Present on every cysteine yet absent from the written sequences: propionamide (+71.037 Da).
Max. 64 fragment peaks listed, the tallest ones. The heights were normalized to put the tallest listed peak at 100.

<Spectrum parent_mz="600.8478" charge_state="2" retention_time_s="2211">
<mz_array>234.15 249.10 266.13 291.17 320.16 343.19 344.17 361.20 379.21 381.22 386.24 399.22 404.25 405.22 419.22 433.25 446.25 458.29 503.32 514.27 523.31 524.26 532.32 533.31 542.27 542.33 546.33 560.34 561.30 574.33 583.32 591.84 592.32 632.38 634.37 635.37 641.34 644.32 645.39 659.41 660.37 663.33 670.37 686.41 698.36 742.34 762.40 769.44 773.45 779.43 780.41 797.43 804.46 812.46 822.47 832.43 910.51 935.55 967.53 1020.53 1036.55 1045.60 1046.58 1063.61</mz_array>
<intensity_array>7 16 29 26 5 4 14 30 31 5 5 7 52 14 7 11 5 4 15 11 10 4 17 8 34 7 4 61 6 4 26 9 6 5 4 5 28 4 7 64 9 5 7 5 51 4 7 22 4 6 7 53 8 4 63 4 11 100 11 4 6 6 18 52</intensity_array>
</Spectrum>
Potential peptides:
1) HQLYVGVLGSK (0.99)
Mods: none | Share of listed intensity explained: 85% | Cleavages seen: 9 of 10 | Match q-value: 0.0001 | Protein: N(G),N(G)-dimethylarginine dimethylaminohydrolase 1 (DDAH1, O94760) | Precursor neutral mass: 1199.681 Da | Stretches of unproven order: S10-K11
Ions assigned: [(234.15, "y2"), (249.10, "b2-NH3"), (266.13, "b2"), (291.17, "y3"), (320.16, "int(YVG)"), (361.20, "b3-H2O"), (379.21, "b3"), (386.24, "y4-H2O"), (399.22, "b7++"), (404.25, "y4"), (405.22, "int(QLY)"), (433.25, "int(LYVG)"), (503.32, "y5"), (514.27, "a4"), (523.31, "y10-H2O++"), (524.26, "b4-H2O"), (532.32, "y10++"), (542.27, "b4"), (542.33, "y6-H2O"), (560.34, "y6"), (591.84, "p-H2O++"), (592.32, "p-NH3++"), (641.34, "b5"), (659.41, "y7"), (670.37, "a6"), (698.36, "b6"), (769.44, "a7"), (779.43, "b7-H2O"), (780.41, "b7-NH3"), (797.43, "b7"), (804.46, "y8-H2O"), (822.47, "y8"), (910.51, "b8"), (935.55, "y9"), (967.53, "b9"), (1036.55, "b10-H2O"), (1045.60, "y10-H2O"), (1046.58, "y10-NH3"), (1063.61, "y10")]

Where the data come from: The sample was prepared from Homo sapiens. Sample conditions: material: cerebral cortex; clinical group: Alzheimer disease; extract: sarkosyl-insoluble fraction. The peptides result from digestion with trypsin. Instrument used: timsTOF Pro.